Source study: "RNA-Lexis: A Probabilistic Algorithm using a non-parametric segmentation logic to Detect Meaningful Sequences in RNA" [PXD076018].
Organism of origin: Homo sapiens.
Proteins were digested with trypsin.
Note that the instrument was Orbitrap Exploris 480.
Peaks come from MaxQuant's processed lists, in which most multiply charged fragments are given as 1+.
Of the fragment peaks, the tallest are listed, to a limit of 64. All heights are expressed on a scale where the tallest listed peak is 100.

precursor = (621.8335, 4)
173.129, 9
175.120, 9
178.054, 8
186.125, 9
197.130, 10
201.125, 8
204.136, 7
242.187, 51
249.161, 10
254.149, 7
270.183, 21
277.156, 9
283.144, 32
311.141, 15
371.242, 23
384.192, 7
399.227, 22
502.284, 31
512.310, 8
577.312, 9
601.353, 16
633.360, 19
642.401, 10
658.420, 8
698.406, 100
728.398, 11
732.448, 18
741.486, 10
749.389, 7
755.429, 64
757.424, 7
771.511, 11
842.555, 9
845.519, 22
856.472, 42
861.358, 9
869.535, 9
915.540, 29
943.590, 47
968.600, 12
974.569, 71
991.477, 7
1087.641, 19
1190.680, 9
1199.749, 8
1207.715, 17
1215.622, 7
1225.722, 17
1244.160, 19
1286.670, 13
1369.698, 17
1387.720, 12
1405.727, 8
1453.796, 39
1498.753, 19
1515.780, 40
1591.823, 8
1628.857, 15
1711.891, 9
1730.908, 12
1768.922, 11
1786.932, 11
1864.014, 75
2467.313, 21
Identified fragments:
m/z 175.12: y1
m/z 371.24: y3
m/z 186.13: y3++
m/z 502.28: y4
m/z 601.35: y5
m/z 698.41: y6
m/z 755.43: y7
m/z 856.47: y8
m/z 861.36: b8
m/z 1215.62: b11
m/z 1286.67: b12
m/z 1387.72: b13
m/z 1515.78: b14
m/z 1628.86: b15
m/z 577.31: b16+++
m/z 1786.93: b17
m/z 1369.70: b13-H2O
m/z 1498.75: b14-NH3
m/z 749.39: b14-H2O++
m/z 1711.89: b16-H2O
m/z 1768.92: b17-H2O
m/z 197.13: int PV
m/z 242.19: int LK
m/z 254.15: int GPV
Peptide: K(cam)GDSSAEELKLATQLTGPVMPVR (confidence 35%); else (cam)-KGDSSAEELKLATQLTGPVMPVR (confidence 10%); else KGDSSAE(cam)ELKLATQLTGPVMPVR (confidence 10%); else KGDSSAEE(cam)LKLATQLTGPVMPVR (confidence 10%)